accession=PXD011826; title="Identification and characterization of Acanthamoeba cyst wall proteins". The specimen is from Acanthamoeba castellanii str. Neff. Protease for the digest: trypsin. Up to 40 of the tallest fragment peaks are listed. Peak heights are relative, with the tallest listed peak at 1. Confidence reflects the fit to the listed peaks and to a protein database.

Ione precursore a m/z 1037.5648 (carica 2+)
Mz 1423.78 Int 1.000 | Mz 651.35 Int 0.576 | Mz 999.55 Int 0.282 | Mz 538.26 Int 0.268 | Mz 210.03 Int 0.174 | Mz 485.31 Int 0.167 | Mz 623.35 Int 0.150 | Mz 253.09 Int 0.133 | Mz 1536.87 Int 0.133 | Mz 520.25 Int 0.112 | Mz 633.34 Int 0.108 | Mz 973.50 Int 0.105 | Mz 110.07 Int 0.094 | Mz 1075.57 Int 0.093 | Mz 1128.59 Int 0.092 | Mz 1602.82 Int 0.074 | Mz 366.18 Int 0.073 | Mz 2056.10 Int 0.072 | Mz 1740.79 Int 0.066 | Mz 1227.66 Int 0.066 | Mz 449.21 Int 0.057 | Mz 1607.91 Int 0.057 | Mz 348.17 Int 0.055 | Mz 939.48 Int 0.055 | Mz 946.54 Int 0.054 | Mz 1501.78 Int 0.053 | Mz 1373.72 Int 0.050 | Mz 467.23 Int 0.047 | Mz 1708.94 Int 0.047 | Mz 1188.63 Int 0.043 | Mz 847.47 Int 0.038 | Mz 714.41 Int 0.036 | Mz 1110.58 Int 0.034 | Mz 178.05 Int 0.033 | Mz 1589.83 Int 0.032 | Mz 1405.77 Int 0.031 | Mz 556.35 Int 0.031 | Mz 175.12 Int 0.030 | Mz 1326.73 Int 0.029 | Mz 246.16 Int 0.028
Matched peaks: [(485.31, "y5"), (556.35, "y6 +A"), (714.41, "y8 +GT"), (999.55, "y11 +PST"), (1128.59, "y12 +E"), (1227.66, "y13 +V"), (1326.73, "y14 +V"), (1423.78, "y15 +P"), (1536.87, "y16 +L"), (1607.91, "y17 +A"), (1708.94, "y18 +T"), (253.09, "b2 +HD"), (366.18, "b3 +L"), (467.23, "b4 +T"), (538.26, "b5 +A"), (651.35, "b6 +L"), (847.47, "b8 +PV"), (946.54, "b9 +V"), (1075.57, "b10 +E"), (1110.58, "y12-H2O"), (1405.77, "y15-H2O"), (348.17, "b3-H2O"), (449.21, "b4-H2O"), (520.25, "b5-H2O"), (633.34, "b6-H2O"), (623.35, "a6"), (110.07, "imm H")]
Plausible peptides:
1) HDLTALPVVEPSTGTAPGAIK (prob. 99%)
Monoisotopic mass: 2073.1106 Da | Precursor mass error: +2.1 ppm | Backbone bonds with an ion: 12 of 20 | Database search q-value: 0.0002 | Protein: CBS domain containing protein (ACA1_077280, L8GM13) | Position in protein: 33-53 | Residues the ladder does not order: H1-D2, P11-T13, G14-T15, P17-K21